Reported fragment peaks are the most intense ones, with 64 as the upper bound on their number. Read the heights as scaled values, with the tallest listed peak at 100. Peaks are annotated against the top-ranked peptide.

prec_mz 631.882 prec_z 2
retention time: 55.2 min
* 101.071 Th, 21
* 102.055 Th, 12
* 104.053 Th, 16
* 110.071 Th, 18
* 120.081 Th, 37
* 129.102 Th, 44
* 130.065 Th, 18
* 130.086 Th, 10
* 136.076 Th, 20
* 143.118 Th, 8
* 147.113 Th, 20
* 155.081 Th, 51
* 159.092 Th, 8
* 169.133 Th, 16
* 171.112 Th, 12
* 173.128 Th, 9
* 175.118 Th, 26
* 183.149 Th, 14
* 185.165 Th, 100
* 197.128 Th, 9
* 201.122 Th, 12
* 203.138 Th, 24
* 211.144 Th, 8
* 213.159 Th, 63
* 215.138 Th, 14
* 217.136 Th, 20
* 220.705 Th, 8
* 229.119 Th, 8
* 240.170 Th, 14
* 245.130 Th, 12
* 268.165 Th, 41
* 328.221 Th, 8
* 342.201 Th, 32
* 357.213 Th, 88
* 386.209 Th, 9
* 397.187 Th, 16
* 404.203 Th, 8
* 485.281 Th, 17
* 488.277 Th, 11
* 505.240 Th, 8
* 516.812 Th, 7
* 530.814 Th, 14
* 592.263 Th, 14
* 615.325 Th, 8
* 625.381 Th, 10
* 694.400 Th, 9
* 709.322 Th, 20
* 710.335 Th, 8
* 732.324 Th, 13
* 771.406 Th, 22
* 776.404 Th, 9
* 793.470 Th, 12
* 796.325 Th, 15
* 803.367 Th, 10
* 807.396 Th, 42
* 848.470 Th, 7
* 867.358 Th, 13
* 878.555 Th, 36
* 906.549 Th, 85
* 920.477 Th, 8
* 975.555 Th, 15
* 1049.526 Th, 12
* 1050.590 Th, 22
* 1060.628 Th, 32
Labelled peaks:
203.138  y2
357.213  y4
213.159  b2
625.381  b5
793.470  b7
906.549  b8
1060.628  b10
530.814  b10^2+
185.165  a2
878.555  a8
268.165  int(LPG)
101.071  imm(Q)
Leading candidate: LVQQRPALPGLA
Confidence: low
Neutral mass: 1261.749 Da

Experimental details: Organism: Homo sapiens. Conditions of this sample: strain: HEK293; material: cell lysate; extract: GFP-Trap affinity pull-down. Proteolysis: trypsin. Fragmentation was carried out by HCD, with Q Exactive HF-X as the instrument.